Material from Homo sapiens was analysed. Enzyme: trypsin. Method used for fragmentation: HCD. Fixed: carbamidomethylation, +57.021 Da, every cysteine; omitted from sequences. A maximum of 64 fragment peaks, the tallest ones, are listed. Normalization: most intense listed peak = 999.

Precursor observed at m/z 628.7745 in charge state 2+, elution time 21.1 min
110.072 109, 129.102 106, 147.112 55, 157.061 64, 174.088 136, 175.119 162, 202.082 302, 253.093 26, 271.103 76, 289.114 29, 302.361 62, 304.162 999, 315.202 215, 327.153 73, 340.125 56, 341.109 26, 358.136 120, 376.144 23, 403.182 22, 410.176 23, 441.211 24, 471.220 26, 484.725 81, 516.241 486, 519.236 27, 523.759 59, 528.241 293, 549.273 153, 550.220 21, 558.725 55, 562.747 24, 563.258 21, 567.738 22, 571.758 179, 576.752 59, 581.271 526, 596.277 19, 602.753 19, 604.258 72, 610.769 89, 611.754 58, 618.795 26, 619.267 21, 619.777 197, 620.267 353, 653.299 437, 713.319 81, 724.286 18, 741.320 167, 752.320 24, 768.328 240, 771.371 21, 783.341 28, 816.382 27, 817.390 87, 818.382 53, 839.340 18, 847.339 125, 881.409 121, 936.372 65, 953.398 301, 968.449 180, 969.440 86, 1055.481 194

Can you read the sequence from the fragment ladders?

The neutral mass is 1255.534 Da for the 2+ precursor at m/z 628.7745.

Beginning at water plus a proton (19.018), read the y ions from the C-terminus:
y1 175.119: +156.101 = R
y2 304.162: +129.043 = E
y4 516.241: +212.079 = maybe D + P; order not shown
y5 653.299: +137.058 = H
y6 768.328: +115.029 = D
y7 881.409: +113.081 = L/I
y8 968.449: +87.040 = S
y9 1055.481: +87.032 = S
The last y ion falls 201.06 short of MH+, which corresponds to maybe N + S; order not shown

Stepping through the b ions from the N-terminus, beginning from a proton (1.007):
b2 202.082: +201.075 = maybe N + S; order not shown
b3 289.114: +87.032 = S
b4 376.144: +87.030 = S
b6 604.258: +228.114 = maybe D + L/I, or E + V; order not shown
b7 741.320: +137.062 = H
b9 953.398: +212.078 = maybe D + P; order not shown
(MH+ - H2O) less the final b ion: 285.13 = maybe E + R, or V + W; order not shown

Sequence with mass gaps: {201.075}SSLDH{212.078}ER. I and L are not distinguished.

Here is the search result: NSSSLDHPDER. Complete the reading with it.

NS weighs 201.075, for the gap of 201.075.
PD weighs 212.080, for the gap of 212.078.
Peptide mass: 1255.543 Da (calculated).

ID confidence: 0.90
Assignments: y1 at 175.119, y2 at 304.162, y4 at 516.241, y5 at 653.299, y5^2 at 327.153, y6 at 768.328, y7 at 881.409, y7^2 at 441.211, y8 at 968.449, y8^2 at 484.725, y9 at 1055.481, y9^2 at 528.241, y10^2 at 571.758, b2 at 202.082, b3 at 289.114, b4 at 376.144, b6 at 604.258, b7 at 741.320, b9 at 953.398, y9-H2O^2 at 519.236, y10-H2O^2 at 562.747, b3-H2O at 271.103, b4-H2O at 358.136, b5-H2O at 471.220, b7-NH3 at 724.286, b9-NH3 at 936.372, a2 at 174.088, a7 at 713.319, precursor-H2O^2 at 619.777, precursor-NH3^2 at 620.267, int DH at 253.093, int SSLD at 403.182, imm H at 110.072